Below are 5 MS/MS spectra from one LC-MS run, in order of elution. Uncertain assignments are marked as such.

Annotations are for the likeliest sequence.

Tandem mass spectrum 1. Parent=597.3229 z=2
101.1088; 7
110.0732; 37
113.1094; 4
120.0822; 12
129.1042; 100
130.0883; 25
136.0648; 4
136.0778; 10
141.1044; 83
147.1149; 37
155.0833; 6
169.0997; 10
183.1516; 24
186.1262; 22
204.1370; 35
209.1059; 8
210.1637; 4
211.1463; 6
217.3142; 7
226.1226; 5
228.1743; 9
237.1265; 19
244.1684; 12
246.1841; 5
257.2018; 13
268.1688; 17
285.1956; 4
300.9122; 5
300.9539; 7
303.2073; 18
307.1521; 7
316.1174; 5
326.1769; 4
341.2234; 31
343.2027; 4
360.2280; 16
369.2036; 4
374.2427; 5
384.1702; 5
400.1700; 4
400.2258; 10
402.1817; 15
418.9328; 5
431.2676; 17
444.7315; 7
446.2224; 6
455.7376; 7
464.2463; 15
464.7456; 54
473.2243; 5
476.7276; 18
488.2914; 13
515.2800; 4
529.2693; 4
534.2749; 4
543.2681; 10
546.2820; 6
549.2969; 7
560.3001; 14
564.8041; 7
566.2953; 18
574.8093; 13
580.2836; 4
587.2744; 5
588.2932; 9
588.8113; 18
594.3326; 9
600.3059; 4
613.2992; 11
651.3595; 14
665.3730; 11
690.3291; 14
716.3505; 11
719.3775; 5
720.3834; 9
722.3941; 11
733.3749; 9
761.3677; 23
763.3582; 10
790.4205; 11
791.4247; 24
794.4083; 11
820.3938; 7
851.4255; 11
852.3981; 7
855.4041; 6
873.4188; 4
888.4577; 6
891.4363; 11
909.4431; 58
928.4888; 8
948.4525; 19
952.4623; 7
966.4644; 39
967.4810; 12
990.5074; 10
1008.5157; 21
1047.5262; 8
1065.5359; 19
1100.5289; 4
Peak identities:
| m/z | ion |
|---|---|
| 147.1149 | y1 +K |
| 246.1841 | y2 +V |
| 303.2073 | y3 +G |
| 374.2427 | y4 +A |
| 431.2676 | y5 +G |
| 594.3326 | y6 +Y |
| 665.3730 | y7 +A |
| 794.4083 | y8 +E |
| 909.4431 | y9 +D |
| 1008.5157 | y10 +V |
| 186.1262 | b1 +(+57.02)-K |
| 285.1956 | b2 +V |
| 400.2258 | b3 +D |
| 529.2693 | b4 +E |
| 600.3059 | b5 +A |
| 820.3938 | b7 +YG |
| 891.4363 | b8 +A |
| 446.2224 | b8^2 |
| 948.4525 | b9 +G |
| 1047.5262 | b10 +V |
| 129.1042 | y1-18 |
| 130.0883 | y1-17 |
| 228.1743 | y2-18 |
| 990.5074 | y10-18 |
| 268.1688 | b2-17 |
| 873.4188 | b8-18 |
| 257.2018 | a2 |
| 588.8113 | parent-17^2 |
| 316.1174 | int(DEA) |
| 101.1088 | immonium K |
| 136.0778 | immonium Y |
Matches:
- (+57.02)-KVDEAYGAGVK | tentative
- K(+57.02)VDEAYGAGVK | speculative

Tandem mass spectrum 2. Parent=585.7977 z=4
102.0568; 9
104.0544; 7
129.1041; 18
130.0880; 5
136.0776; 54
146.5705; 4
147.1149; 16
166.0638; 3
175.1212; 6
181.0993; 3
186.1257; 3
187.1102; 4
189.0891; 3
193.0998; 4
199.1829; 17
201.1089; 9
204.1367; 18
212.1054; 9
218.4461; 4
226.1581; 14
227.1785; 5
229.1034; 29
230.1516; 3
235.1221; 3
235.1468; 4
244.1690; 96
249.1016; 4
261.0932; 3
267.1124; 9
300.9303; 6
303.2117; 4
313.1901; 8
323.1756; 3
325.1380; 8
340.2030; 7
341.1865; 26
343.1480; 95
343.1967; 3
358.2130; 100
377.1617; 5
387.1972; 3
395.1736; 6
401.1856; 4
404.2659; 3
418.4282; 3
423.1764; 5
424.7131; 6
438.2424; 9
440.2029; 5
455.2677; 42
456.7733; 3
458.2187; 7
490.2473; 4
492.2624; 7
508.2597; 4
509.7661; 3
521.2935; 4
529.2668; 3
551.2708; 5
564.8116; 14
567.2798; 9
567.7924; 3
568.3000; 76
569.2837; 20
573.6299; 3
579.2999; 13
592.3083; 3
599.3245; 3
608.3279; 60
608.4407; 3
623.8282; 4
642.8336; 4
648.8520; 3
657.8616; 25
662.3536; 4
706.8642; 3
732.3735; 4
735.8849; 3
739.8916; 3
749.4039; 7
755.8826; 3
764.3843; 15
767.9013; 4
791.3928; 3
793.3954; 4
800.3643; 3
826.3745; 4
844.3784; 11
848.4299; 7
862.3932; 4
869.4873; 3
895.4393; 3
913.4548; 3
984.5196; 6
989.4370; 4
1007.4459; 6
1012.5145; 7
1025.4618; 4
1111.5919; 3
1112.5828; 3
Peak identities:
| m/z | ion |
|---|---|
| 147.1149 | y1 +K |
| 204.1367 | y2 +G |
| 456.7733 | y8^2 |
| 521.2935 | y9^2 +E |
| 564.8116 | y10^2 +S |
| 608.3279 | y11^2 +S |
| 657.8616 | y12^2 +V |
| 767.9013 | y14^2 +GY |
| 862.3932 | b8 |
| 1025.4618 | b9 +Y |
| 129.1041 | y1-18 |
| 130.0880 | y1-17 |
| 186.1257 | y2-18 |
| 187.1102 | y2-17 |
| 313.1901 | y6-17^2 |
| 1111.5919 | y10-17 |
| 599.3245 | y11-18^2 |
| 648.8520 | y12-18^2 |
| 529.2668 | b5-18 |
| 844.3784 | b8-18 |
| 1007.4459 | b9-18 |
| 102.0568 | a1 |
| 189.0891 | a2 |
| 136.0776 | immonium Y |
Matches:
- ESTKTEEGYVSSENRPELVGK via the M+1 peak | good
Matched intensity: 25% | Bond coverage: 9 of 20

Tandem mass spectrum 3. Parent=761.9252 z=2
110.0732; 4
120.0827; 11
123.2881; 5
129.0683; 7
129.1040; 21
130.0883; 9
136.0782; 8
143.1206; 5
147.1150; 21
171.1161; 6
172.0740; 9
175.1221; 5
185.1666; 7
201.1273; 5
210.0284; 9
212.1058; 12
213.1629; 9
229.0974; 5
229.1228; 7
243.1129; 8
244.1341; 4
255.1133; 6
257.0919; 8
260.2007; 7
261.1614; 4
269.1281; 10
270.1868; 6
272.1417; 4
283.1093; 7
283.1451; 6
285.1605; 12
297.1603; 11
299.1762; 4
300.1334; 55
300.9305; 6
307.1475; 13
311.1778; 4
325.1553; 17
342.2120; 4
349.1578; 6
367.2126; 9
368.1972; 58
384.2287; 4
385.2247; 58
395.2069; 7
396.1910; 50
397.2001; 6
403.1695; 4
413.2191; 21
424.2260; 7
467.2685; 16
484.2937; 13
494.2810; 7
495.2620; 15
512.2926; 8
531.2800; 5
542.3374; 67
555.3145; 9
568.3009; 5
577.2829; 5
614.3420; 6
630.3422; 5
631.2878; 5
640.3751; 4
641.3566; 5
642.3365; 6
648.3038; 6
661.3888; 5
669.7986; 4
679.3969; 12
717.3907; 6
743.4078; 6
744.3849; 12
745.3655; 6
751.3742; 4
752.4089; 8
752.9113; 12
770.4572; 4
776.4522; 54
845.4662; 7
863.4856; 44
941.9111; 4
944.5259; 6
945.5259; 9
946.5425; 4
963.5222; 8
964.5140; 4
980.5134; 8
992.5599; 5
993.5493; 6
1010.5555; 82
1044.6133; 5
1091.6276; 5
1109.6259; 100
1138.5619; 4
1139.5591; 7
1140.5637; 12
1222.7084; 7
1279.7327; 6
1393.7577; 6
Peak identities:
| m/z | ion |
|---|---|
| 147.1150 | y1 +K |
| 260.2007 | y2 +L |
| 542.3374 | y5 +PNA |
| 679.3969 | y6 +H |
| 776.4522 | y7 +P |
| 863.4856 | y8 +S |
| 1010.5555 | y9 +F |
| 1109.6259 | y10 +V |
| 555.3145 | y10^2 |
| 1222.7084 | y11 +I |
| 1279.7327 | y12 +G |
| 640.3751 | y12^2 |
| 129.0683 | b2 +AG |
| 243.1129 | b3 +N |
| 300.1334 | b4 +G |
| 413.2191 | b5 +I |
| 512.2926 | b6 +V |
| 980.5134 | b10 |
| 129.1040 | y1-18 |
| 130.0883 | y1-17 |
| 845.4662 | y8-18 |
| 1091.6276 | y10-18 |
| 717.3907 | y14-17^2 |
| 283.1093 | b4-17 |
| 395.2069 | b5-18 |
| 396.1910 | b5-17 |
| 494.2810 | b6-18 |
| 495.2620 | b6-17 |
| 641.3566 | b7-18 |
| 642.3365 | b7-17 |
| 272.1417 | a4 |
| 385.2247 | a5 |
| 484.2937 | a6 |
| 752.4089 | parent-18^2 |
| 752.9113 | parent-17^2 |
| 143.1206 | int(GI-28) |
| 171.1161 | int(GI) |
| 172.0740 | int(GN) |
| 185.1666 | int(IV-28) |
| 212.1058 | int(PN) |
| 213.1629 | int(IV) |
| 229.0974 | int(GNG) |
| 270.1868 | int(GIV) |
| 283.1451 | int(PNA) |
| 285.1605 | int(NGI) |
| 299.1762 | int(NAL) |
| 384.2287 | int(NGIV) |
| 630.3422 | int(PHPNAL) |
| 110.0732 | immonium H |
| 120.0827 | immonium F |
Matches:
- AGNGIVFSPHPNALK via the M+1 peak | firm
Matched intensity: 69% | Bond coverage: 11 of 14

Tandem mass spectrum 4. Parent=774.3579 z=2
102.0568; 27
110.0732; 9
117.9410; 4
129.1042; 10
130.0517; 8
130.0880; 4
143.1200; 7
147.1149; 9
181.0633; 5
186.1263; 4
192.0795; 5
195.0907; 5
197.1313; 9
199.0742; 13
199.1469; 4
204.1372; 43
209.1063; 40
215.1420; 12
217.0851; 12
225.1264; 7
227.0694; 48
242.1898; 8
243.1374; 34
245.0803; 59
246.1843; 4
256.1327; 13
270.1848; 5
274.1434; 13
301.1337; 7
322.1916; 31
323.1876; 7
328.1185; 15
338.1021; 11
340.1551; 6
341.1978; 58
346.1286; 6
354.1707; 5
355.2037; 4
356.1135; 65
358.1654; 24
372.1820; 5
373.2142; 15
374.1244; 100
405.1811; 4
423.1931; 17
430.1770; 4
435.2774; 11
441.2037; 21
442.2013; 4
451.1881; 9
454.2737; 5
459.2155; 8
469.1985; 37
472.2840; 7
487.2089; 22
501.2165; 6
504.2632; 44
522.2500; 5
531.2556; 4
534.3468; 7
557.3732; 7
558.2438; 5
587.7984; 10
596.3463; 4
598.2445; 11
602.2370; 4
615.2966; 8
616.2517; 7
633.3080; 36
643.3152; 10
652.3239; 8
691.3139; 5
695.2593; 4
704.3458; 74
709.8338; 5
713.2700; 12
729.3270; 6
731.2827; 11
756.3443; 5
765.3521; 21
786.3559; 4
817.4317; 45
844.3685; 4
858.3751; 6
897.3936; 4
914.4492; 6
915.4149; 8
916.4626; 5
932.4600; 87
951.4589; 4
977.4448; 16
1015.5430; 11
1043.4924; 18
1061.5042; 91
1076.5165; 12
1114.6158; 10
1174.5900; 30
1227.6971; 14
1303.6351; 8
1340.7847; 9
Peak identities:
| m/z | ion |
|---|---|
| 147.1149 | y1 +K |
| 204.1372 | y2 +G |
| 341.1978 | y3 +H |
| 504.2632 | y4 +Y |
| 633.3080 | y5 +E |
| 704.3458 | y6 +A |
| 817.4317 | y7 +L |
| 932.4600 | y8 +D |
| 1061.5042 | y9 +E |
| 531.2556 | y9^2 |
| 1174.5900 | y10 +L |
| 587.7984 | y10^2 |
| 1303.6351 | y11 +E |
| 652.3239 | y11^2 |
| 709.8338 | y12^2 +D |
| 245.0803 | b2 +ED |
| 374.1244 | b3 +E |
| 487.2089 | b4 +L |
| 616.2517 | b5 +E |
| 731.2827 | b6 +D |
| 844.3685 | b7 +L |
| 915.4149 | b8 +A |
| 129.1042 | y1-18 |
| 130.0880 | y1-17 |
| 186.1263 | y2-18 |
| 323.1876 | y3-18 |
| 615.2966 | y5-18 |
| 914.4492 | y8-18 |
| 1043.4924 | y9-18 |
| 522.2500 | y9-18^2 |
| 643.3152 | y11-18^2 |
| 227.0694 | b2-18 |
| 356.1135 | b3-18 |
| 469.1985 | b4-18 |
| 598.2445 | b5-18 |
| 713.2700 | b6-18 |
| 897.3936 | b8-18 |
| 102.0568 | a1 |
| 217.0851 | a2 |
| 346.1286 | a3 |
| 459.2155 | a4 |
| 765.3521 | parent-18^2 |
| 195.0907 | int(HG) |
| 215.1420 | int(EL-28) |
| 225.1264 | int(EL-18) |
| 243.1374 | int(EL) |
| 301.1337 | int(YH) |
| 340.1551 | int(DEL-18) |
| 354.1707 | int(ELE-18) |
| 358.1654 | int(DEL) |
| 372.1820 | int(ELE) |
| 430.1770 | int(EYH) |
| 501.2165 | int(AEYH) |
| 110.0732 | immonium H |
Matches:
- EDELEDLAEYHGK | firm
Matched intensity: 74% | Bond coverage: 12 of 12 | Source protein: Enolase (eno, A0A1D2K5L8) | Termini: one end was not made by the enzyme

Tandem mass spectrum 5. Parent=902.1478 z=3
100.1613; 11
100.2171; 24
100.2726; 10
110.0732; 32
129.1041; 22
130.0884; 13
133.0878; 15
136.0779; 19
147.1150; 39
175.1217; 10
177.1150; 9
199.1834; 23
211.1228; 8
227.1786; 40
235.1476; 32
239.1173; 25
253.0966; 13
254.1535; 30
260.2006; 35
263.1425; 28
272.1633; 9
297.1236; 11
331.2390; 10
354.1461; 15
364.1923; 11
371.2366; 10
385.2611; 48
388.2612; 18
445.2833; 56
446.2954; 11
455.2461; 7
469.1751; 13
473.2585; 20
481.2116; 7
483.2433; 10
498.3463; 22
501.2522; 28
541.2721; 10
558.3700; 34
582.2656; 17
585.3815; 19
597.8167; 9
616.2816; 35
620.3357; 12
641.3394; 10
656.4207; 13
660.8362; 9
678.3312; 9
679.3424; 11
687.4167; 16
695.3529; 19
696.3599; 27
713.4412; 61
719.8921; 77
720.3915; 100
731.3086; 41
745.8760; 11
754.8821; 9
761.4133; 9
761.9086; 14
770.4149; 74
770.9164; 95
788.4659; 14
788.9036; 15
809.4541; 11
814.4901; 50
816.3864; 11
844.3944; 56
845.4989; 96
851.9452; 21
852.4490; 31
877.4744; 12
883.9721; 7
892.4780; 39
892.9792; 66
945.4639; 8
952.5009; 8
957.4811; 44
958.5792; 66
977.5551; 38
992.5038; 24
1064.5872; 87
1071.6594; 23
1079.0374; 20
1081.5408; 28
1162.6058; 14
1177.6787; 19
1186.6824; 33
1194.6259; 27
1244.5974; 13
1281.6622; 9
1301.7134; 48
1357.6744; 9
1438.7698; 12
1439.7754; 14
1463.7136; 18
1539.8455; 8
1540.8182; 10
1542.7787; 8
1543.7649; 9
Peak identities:
| m/z | ion |
|---|---|
| 175.1217 | y1 +R |
| 385.2611 | y3 +PL |
| 498.3463 | y4 +L |
| 585.3815 | y5 +S |
| 656.4207 | y6 +A |
| 713.4412 | y7 +G |
| 814.4901 | y8 +T |
| 977.5551 | y9 +Y |
| 1064.5872 | y10 +S |
| 1177.6787 | y11 +I |
| 272.1633 | b3 +ATV |
| 371.2366 | b4 +V |
| 952.5009 | b11 |
| 1081.5408 | b12 +E |
| 541.2721 | b12^2 |
| 1194.6259 | b13 +I |
| 597.8167 | b13^2 |
| 1281.6622 | b14 +S |
| 641.3394 | b14^2 |
| 254.1535 | b3-18 |
| 660.8362 | b15-18^2 |
| 754.8821 | b17-18^2 |
| 364.1923 | int(ISY) |
| 110.0732 | immonium H |
| 136.0779 | immonium Y |
Matches:
- ATVVGAGSHTAEISGSTISYTGASLPLR via the M+1 peak | firm
Matched intensity: 24% | Bond coverage: 16 of 27

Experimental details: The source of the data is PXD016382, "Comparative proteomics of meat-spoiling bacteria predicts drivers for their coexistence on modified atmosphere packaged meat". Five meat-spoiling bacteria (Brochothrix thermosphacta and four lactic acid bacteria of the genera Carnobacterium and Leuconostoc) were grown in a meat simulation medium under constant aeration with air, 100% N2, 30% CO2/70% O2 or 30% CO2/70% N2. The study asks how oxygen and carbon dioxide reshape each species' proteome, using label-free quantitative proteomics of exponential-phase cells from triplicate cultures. Protease for the digest: trypsin. Fragmentation was carried out by HCD, with Q Exactive HF-X as the instrument.